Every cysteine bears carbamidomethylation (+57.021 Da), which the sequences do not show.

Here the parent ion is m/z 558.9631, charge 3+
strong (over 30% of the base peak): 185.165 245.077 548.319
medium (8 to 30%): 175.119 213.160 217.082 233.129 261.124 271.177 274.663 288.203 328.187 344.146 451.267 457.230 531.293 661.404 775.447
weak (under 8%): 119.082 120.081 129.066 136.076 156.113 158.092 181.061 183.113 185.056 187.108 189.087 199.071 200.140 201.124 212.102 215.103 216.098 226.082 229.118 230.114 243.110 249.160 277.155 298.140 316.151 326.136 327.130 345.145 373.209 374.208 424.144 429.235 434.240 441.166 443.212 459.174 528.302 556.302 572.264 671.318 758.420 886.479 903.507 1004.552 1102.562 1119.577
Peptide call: LVDEVDTQNLPYIR (0.99)
Explained intensity: 91%; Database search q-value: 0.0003; Observed mass: 1673.867 Da; Residues whose order the peaks leave open: L1-V2
Identified fragments:
Y immonium 136.076
y1-NH3+ 158.092
y1+ 175.119
a2+ 185.165
int VD-CO 187.108
int DT-CO 189.087
int DT-H2O 199.071
int EV-CO 201.124
int TQ-H2O 212.102
b2+ 213.160
int VD 215.103
int DT 217.082
int EV 229.118
int TQ 230.114
int PY-CO 233.129
int QN 243.110
int DE 245.077
int YI-CO 249.160
int PY 261.124
y2-NH3+ 271.177
y4++ 274.663
int YI 277.155
y2+ 288.203
int VDT-H2O 298.140
int VDT 316.151
int VDE-H2O 326.136
b3+ 328.187
int VDE 344.146
int LPY 374.208
a4+ 429.235
y3-NH3+ 434.240
int VDEV 443.212
y3+ 451.267
b4+ 457.230
int DEVD 459.174
a5+ 528.302
y4-NH3+ 531.293
y4+ 548.319
b5+ 556.302
y5+ 661.404
b6+ 671.318
y6-NH3+ 758.420
y6+ 775.447
y7-NH3+ 886.479
y7+ 903.507
y8+ 1004.552
y9-NH3+ 1102.562
y9+ 1119.577

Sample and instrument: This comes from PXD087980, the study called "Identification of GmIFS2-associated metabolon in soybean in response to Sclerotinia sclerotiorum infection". Sample origin: Glycine max. Experimental condition: strain: Williams 82; material: stem; genotype: GmIFS2-YFP transgenic; treatment: Sclerotinia sclerotiorum infection; extract: anti-GFP co-immunoprecipitation. The peptides come from proteins digested with trypsin. Instrument for these spectra: Q Exactive.